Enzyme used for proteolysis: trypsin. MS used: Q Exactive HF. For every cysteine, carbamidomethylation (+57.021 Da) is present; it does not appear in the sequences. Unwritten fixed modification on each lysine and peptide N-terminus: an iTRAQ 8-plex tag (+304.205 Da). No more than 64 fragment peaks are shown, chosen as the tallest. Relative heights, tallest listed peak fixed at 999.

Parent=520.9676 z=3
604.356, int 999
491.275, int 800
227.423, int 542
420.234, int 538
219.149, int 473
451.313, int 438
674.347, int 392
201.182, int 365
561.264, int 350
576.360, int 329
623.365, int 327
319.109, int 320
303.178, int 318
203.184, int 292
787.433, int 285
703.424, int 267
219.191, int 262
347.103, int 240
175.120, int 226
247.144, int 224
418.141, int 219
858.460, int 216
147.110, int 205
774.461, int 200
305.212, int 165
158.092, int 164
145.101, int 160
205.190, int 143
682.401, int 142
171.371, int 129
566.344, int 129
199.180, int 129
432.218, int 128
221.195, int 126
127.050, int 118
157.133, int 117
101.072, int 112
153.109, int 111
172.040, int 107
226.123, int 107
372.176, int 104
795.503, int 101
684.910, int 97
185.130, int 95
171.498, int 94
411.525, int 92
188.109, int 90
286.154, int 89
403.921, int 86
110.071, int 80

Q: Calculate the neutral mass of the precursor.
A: 1559.881 Da, found by subtracting 1.00728 from the m/z and multiplying the difference by 3.

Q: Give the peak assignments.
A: 175.120: y1 +R, 303.178: y2 +Q, 432.218: y3 +E, 561.264: y4 +E, 674.347: y5 +L, 787.433: y6 +L, 858.460: y7 +A, 420.234: b1 +D, 491.275: b2 +A, 604.356: b3 +L, 703.424: b4 +V, 774.461: b5 +A, 158.092: y1-NH3, 286.154: y2-NH3, 576.360: a3, 372.176: int LEE, 101.072: imm(Q), 305.212: cleaved tag

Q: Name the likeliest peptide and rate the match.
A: DALVALLEEQR - 99%

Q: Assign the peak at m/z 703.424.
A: That peak, m/z 703.424, is b4: the first 4 residues (DALV), charge 1+.